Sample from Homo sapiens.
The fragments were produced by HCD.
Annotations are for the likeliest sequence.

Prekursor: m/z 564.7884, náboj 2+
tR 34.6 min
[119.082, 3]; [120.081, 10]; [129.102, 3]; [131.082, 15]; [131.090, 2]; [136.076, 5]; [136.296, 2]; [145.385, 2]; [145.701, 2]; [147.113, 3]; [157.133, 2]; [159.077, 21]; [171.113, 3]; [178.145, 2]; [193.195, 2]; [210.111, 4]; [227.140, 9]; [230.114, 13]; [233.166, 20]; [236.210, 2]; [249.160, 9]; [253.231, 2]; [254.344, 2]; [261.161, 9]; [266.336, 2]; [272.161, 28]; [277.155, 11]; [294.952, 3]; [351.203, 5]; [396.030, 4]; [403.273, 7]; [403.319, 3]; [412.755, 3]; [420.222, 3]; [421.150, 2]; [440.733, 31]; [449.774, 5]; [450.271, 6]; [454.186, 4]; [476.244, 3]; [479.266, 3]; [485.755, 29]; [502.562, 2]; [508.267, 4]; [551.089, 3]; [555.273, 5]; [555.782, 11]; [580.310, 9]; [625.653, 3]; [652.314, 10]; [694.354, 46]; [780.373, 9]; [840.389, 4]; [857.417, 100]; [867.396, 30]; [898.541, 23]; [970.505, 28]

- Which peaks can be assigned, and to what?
  y1 +K = 147.11, y3 +GF = 351.20, y4 +Q = 479.27, y5 +T = 580.31, y6 +N = 694.35, y7 +Y = 857.42, y8 +I = 970.51, y8^2 = 485.76, b2 +SA = 159.08, b3 +I = 272.16, y1-H2O = 129.10, y2-NH3 = 277.16, y7-NH3 = 840.39, a2 = 131.08, precursor-H2O^2 = 555.78, int(TQ) = 230.11, imm(F) = 120.08, imm(Y) = 136.08

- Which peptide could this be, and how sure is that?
  SAIYNTQGFK, probability 99%

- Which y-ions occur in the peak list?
  y1, y3, y4, y5, y6, y7 and y8.